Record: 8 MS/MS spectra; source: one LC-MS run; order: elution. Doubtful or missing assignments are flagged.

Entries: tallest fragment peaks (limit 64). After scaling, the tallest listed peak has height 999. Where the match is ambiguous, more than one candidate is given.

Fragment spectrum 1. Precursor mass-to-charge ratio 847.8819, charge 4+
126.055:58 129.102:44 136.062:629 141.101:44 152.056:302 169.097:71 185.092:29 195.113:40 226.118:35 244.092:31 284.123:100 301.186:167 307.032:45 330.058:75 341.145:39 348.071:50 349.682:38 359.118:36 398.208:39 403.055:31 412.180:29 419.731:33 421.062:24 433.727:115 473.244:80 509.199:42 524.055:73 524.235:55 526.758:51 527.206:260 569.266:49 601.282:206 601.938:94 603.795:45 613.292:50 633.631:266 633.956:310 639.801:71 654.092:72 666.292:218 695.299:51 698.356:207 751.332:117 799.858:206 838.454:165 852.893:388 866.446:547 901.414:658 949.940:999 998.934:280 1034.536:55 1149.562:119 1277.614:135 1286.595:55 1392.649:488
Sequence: ASASRPQPAPADGADPPPAEEPEARPDGEGS(+79.97)PGK
Conf.: 90%
Marked peaks: 129.102 [y1-H2O], 141.101 [int PA-CO], 169.097 [int PA], 195.113 [int PP], 226.118 [int PQ], 244.092 [int ADG], 284.123 [int PAD], 301.186 [y3], 341.145 [int PADG], 349.682 [b7++], 359.118 [int DGAD], 398.208 [b8++], 412.180 [int PADGA], 433.727 [b9++], 473.244 [b5], 524.235 [int PPAEE], 526.758 [y11-H3PO4++], 527.206 [int PADGAD], 603.795 [b13++], 613.292 [y7-H3PO4], 639.801 [y13-H3PO4++], 666.292 [y19+++], 698.356 [b7], 838.454 [a9], 852.893 [y17-H3PO4++], 866.446 [b9], 901.414 [y18-H3PO4++], 949.940 [y19-H3PO4++], 998.934 [y19++], 1034.536 [b11], 1149.562 [b12], 1277.614 [b14], 1392.649 [b15]

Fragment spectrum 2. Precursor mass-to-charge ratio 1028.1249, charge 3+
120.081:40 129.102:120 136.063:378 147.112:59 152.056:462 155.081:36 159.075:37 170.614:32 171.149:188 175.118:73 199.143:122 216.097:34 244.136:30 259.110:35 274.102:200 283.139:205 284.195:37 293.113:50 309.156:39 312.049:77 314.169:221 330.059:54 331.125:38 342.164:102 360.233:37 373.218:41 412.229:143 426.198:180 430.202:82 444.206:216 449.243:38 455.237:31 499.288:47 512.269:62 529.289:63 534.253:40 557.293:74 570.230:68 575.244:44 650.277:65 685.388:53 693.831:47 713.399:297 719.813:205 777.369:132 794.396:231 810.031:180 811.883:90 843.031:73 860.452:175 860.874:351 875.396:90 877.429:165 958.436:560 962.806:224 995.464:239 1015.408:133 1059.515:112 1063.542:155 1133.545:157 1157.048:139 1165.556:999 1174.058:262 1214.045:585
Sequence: TGDLGIPPNPEDRS(+79.97)PS(+79.97)PEPIYNSEGKR
Conf.: 70%
Also possible: TGDLGIPPNPEDRSPS(+79.97)PEPIY(+79.97)NSEGKR (5%)
Localization is not certain.
Marked peaks, taking the likeliest candidate: 159.075 [b2], 175.118 [y1], 274.102 [b3], 360.233 [y3], 426.198 [b5-H2O], 444.206 [b5], 557.293 [b6], 719.813 [y12-H2O++], 995.464 [p-H3PO4+++], 1063.542 [y9]

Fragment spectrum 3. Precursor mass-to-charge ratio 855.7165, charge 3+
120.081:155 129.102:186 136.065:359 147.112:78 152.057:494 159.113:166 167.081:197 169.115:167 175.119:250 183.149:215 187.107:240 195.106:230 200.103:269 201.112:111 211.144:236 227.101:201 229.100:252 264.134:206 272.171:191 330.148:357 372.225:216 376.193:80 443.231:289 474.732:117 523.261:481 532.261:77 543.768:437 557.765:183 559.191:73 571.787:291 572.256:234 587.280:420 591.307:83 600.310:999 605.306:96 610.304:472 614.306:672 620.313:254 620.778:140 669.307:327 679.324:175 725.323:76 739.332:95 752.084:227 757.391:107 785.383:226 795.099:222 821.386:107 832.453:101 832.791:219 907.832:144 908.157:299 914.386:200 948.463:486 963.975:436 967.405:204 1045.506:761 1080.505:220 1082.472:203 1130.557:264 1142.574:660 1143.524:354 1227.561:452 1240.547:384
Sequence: IPMTPTSSFVS(+79.97)PPPPTAS(+79.97)PHSNR
Conf.: 60%
Also possible: IPMTPTS(+79.97)SFVSPPPPTAS(+79.97)PHSNR (10%); IPMTPTSS(+79.97)FVSPPPPTAS(+79.97)PHSNR (5%); IPMTPT(+79.97)SSFVSPPPPTAS(+79.97)PHSNR (5%)
Localization is not certain.
Marked peaks, taking the likeliest candidate: 120.081 [imm(F)], 175.119 [y1], 183.149 [a2], 211.144 [b2], 330.148 [int PMT], 376.193 [y3], 443.231 [b4], 474.732 [y9-H3PO4++], 523.261 [y10-H3PO4++], 571.787 [y11-H3PO4++], 572.256 [y10++], 610.304 [y5], 620.313 [y12-H3PO4++], 620.778 [y11++], 669.307 [y12++], 679.324 [y6-H3PO4], 948.463 [y9-H3PO4], 1130.557 [b11-H3PO4], 1142.574 [y11-H3PO4], 1240.547 [y11]

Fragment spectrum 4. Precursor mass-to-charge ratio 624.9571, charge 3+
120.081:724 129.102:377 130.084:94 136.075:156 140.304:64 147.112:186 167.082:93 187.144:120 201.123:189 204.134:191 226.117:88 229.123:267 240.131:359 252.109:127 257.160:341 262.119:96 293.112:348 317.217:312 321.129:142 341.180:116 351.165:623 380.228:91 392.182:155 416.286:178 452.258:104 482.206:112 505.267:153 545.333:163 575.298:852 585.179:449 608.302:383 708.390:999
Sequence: NHS(+79.97)PSFNSTIYEVIGK
Conf.: 90%
Marked peaks: 120.081 [imm(F)], 129.102 [y1-H2O], 130.084 [y1-NH3], 136.075 [imm(Y)], 147.112 [y1], 204.134 [y2], 252.109 [b2], 262.119 [int FN], 293.112 [int YE], 317.217 [y3], 321.129 [b3-H3PO4], 392.182 [int YEV], 416.286 [y4], 505.267 [int IYEV], 545.333 [y5], 585.179 [b5-H2O], 708.390 [y6]

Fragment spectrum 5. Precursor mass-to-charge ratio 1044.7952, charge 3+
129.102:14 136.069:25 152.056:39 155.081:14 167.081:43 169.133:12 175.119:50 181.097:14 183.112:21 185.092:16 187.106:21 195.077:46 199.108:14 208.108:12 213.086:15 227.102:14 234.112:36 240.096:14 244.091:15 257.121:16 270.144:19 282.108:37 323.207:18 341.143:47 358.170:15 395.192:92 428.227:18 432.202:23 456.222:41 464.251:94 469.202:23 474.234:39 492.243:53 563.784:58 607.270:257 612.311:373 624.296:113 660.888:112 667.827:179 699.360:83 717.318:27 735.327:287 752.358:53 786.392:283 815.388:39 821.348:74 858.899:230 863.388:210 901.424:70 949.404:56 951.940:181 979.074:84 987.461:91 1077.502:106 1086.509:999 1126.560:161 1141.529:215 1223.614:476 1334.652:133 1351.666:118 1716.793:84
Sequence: (-17.03)-QTLS(+79.97)PDQQPTAWSYDQPPKDSPLGPC(+57.02)R
Conf.: 98%
Marked peaks: 155.081 [int GP], 175.119 [y1], 181.097 [int PT-H2O], 185.092 [a2], 195.077 [b2-H2O], 199.108 [int PT], 213.086 [b2], 244.091 [int DQ], 257.121 [int QQ], 270.144 [int PTA], 323.207 [int PPK], 341.143 [int PDQ], 395.192 [b4-H3PO4], 432.202 [y3], 456.222 [int PTAW], 469.202 [int PDQQ], 492.243 [b5-H3PO4], 563.784 [y10++], 607.270 [b6-H3PO4], 612.311 [y11++], 667.827 [y12-NH3++], 699.360 [y6], 735.327 [b7-H3PO4], 786.392 [y7], 815.388 [y14++], 858.899 [y15++], 863.388 [b8-H3PO4], 901.424 [y8], 951.940 [y16++], 987.461 [y17++], 1077.502 [y19-H2O++], 1086.509 [y19++], 1126.560 [y10], 1141.529 [y20-H2O++], 1223.614 [y11], 1334.652 [y12-NH3], 1351.666 [y12], 1716.793 [y15]

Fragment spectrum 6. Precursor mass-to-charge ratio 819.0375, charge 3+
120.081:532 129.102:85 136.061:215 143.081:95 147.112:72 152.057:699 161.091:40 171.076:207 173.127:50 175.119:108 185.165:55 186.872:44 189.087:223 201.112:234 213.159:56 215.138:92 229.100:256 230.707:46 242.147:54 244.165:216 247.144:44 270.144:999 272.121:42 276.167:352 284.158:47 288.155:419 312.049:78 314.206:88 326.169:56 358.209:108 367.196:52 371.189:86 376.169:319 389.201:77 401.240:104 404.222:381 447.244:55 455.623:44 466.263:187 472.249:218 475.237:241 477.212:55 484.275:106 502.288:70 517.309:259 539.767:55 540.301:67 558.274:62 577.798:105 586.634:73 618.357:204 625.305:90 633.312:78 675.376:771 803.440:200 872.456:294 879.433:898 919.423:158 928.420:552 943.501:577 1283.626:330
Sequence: STVLTPMFVET(+79.97)QAS(+79.97)QGTLQTR
Conf.: 98%
Marked peaks: 120.081 [imm(F)], 161.091 [a2], 171.076 [b2-H2O], 175.119 [y1], 185.165 [int VL-CO], 189.087 [b2], 213.159 [int VL], 215.138 [int LT], 229.100 [int PM], 247.144 [int FV], 270.144 [b3-H2O], 276.167 [y2], 288.155 [b3], 314.206 [int TVL], 376.169 [int PMF], 401.240 [b4], 404.222 [y3], 472.249 [y9-H3PO4++], 475.237 [int PMFV], 477.212 [y8-NH3++], 484.275 [b5-H2O], 502.288 [b5], 517.309 [y4], 618.357 [y5], 675.376 [y6], 803.440 [y7], 872.456 [y8-H3PO4], 928.420 [y16-H3PO4++], 943.501 [y9-H3PO4]

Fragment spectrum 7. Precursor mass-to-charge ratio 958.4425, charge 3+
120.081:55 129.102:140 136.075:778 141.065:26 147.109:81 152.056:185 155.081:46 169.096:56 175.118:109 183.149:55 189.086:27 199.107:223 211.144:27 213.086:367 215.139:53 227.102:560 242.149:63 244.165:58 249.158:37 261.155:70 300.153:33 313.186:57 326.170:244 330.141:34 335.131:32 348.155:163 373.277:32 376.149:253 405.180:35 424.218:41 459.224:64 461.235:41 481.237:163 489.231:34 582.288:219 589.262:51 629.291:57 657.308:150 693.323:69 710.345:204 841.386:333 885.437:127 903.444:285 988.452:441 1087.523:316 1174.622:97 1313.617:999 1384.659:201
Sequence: QLAYS(+79.97)TVGTPDYIAPEVFMQTGYNK
Conf.: 35%
Also possible: QLAYSTVGT(+79.97)PDYIAPEVFMQTGYNK (30%); QLAYST(+79.97)VGTPDYIAPEVFMQTGYNK (15%); QLAYSTVGTPDY(+79.97)IAPEVFMQTGYNK (15%)
Localization is not certain.
Marked peaks, taking the likeliest candidate: 120.081 [imm(F)], 129.102 [y1-H2O], 136.075 [imm(Y)], 169.096 [int AP], 199.107 [int TP], 213.086 [int PD], 227.102 [int PE], 242.149 [b2], 261.155 [y2], 313.186 [b3], 326.170 [int PEV], 335.131 [int GYN], 376.149 [int PDY], 424.218 [y3], 459.224 [b4-NH3], 481.237 [y4], 489.231 [int PDYI], 582.288 [y5], 657.308 [y11++], 693.323 [y6-NH3], 710.345 [y6], 841.386 [y7], 988.452 [y8], 1087.523 [y9], 1313.617 [y11], 1384.659 [y12]

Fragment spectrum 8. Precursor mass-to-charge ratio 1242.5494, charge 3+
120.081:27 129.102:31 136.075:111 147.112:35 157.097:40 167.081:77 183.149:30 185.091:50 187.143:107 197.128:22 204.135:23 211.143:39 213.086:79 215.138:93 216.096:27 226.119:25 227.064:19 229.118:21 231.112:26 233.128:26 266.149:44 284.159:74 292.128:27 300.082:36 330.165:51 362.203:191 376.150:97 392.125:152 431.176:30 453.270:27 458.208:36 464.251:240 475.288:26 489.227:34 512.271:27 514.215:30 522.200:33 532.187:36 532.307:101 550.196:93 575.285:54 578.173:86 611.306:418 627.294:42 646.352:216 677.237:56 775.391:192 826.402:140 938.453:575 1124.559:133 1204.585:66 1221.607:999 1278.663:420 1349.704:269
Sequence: TLDS(+79.97)DISC(+57.02)PLLESDLAYSDDDVPSVYENGLSQK
Conf.: 25%
Also possible: TLDSDISC(+57.02)PLLESDLAYS(+79.97)DDDVPSVYENGLSQK (25%); TLDSDIS(+79.97)C(+57.02)PLLESDLAYSDDDVPSVYENGLSQK (25%); TLDSDISC(+57.02)PLLES(+79.97)DLAYSDDDVPSVYENGLSQK (10%)
Localization is not certain.
Marked peaks, taking the likeliest candidate: 129.102 [y1-H2O], 136.075 [imm(Y)], 147.112 [y1], 157.097 [int PS-CO], 167.081 [int PS-H2O], 183.149 [int PL-CO], 185.091 [int PS], 187.143 [a2], 197.128 [b2-H2O], 211.143 [int PL], 215.138 [b2], 216.096 [int SQ], 229.118 [int LD], 266.149 [int VPS-H2O], 284.159 [int VPS], 330.165 [b3], 362.203 [y3], 453.270 [int PLLE], 458.208 [int ISC(+57.02)P], 475.288 [y4], 514.215 [b5-H3PO4], 532.307 [y5], 611.306 [y11++], 627.294 [b6-H3PO4], 646.352 [y6], 775.391 [y7], 938.453 [y8], 1124.559 [y10], 1204.585 [y11-NH3], 1221.607 [y11]

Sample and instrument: The sample originates from Homo sapiens. The sample: material: cancer cell line. Proteins were digested with trypsin. For these measurements the instrument was Q Exactive Plus.